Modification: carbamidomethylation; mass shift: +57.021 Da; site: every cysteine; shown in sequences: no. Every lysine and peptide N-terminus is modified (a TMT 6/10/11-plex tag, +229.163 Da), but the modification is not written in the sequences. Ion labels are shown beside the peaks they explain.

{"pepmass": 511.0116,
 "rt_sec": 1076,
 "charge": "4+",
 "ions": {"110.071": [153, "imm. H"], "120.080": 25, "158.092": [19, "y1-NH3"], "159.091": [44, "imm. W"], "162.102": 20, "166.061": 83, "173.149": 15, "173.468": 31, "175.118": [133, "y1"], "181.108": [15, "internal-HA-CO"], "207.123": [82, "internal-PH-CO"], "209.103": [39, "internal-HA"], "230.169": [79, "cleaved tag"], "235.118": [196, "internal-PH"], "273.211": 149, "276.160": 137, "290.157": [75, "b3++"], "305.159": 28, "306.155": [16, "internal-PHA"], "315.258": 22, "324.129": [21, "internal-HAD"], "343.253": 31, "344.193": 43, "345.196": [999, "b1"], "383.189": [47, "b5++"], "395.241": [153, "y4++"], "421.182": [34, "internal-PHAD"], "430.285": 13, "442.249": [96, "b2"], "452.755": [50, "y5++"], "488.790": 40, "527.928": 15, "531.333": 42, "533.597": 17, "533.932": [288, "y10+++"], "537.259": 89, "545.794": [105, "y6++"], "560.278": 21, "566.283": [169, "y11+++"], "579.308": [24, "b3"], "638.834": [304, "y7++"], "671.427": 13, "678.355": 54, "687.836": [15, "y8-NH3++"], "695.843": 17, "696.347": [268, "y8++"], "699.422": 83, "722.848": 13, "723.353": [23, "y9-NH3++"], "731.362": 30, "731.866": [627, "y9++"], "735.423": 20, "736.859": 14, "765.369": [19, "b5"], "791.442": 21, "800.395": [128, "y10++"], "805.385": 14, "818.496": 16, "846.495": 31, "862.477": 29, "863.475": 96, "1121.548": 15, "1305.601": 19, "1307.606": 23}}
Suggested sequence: DPHADWWDKQER, 99%
Modifications: only the fixed ones | Chemical formula: C86[13C]8H135N23[15N]2O26 | Error: -2.3 ppm | Backbone bonds with an ion: 9 of 11 | Observed mass: 2040.017 Da
Probable co-eluting peptide: ISTPAFR, 2+, precursor 510.80. Ions: b2 430.285, b3 531.333, y6 678.355, b5 699.422, b6 846.495

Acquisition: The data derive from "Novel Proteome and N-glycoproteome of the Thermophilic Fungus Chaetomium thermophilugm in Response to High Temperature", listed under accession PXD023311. Species: Thermochaetoides thermophila. Conditions of this sample: strain: CGMCC 3.17990; material: mycelium; medium: CCM medium; time: 3 days growth; temperature: 30, 50 and 55 °C mixed in one TMT set; fraction: 10. The proteins were cleaved with trypsin. Spectra were acquired by HCD fragmentation; the instrument was Q Exactive Plus.